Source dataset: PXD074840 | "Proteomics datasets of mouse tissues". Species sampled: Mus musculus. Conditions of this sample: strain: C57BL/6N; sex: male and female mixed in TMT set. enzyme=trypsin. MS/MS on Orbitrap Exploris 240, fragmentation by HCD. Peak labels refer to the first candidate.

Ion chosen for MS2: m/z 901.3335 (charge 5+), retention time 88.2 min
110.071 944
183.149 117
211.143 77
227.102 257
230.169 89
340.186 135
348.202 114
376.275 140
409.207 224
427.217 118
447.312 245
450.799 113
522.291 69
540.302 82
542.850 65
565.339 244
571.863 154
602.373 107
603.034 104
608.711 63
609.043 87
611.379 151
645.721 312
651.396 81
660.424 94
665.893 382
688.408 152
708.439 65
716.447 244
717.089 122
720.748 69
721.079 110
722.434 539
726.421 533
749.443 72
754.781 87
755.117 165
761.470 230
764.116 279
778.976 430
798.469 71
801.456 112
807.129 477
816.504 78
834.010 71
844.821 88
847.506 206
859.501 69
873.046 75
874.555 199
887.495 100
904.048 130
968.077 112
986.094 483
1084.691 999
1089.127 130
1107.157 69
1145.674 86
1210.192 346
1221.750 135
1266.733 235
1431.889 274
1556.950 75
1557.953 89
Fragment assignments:
376.275: y1
447.312: y2
660.424: y4
761.470: y5
874.555: y6
1084.691: y8
542.850: y8++
1221.750: y9
611.379: y9++
1431.889: y11
716.447: y11++
816.504: y13++
873.046: y14++
986.094: y16++
1107.157: y18++
450.799: b4++
571.863: b6++
665.893: b8++
722.434: b9++
1556.950: b10
778.976: b10++
847.506: b11++
565.339: b11+++
904.048: b12++
603.034: b12+++
968.077: b13++
645.721: b13+++
688.408: b14+++
1089.127: b15++
726.421: b15+++
1145.674: b16++
764.116: b16+++
1210.192: b17++
807.129: b17+++
1266.733: b18++
844.821: b18+++
602.373: y9-H2O++
183.149: int IP-CO
211.143: int IP
227.102: int PE
340.186: int EIP
348.202: int PIH
427.217: int PEIS
540.302: int PEISL
110.071: Imm-H
230.169: cleaved tag
1557.953: b10 13C
Best hit: [TMT6plex]-K[TMT6plex]IAELEMGLLHLQQNIEIPEISLPIHPIITNVAK[TMT6plex] (99%)
Modified residues: a TMT 6/10/11-plex tag on the N-terminus, a TMT 6/10/11-plex tag on K1 and a TMT 6/10/11-plex tag on K34; Chemical formula: C198[13C]12H352N47[15N]3O55S; Precursor mass error: -0.2 ppm; Matched intensity: 87%; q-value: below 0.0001; Protein match: Cytoplasmic dynein 1 heavy chain 1 (Dync1h1, Q9JHU4); Position in protein: 183-216; Measured neutral mass: 4501.631 Da; Order taken from the database: K1-E4, L5-E6, M7-G8, P19-E20, S22-L23, P24-I25, P27-I28, N31-V32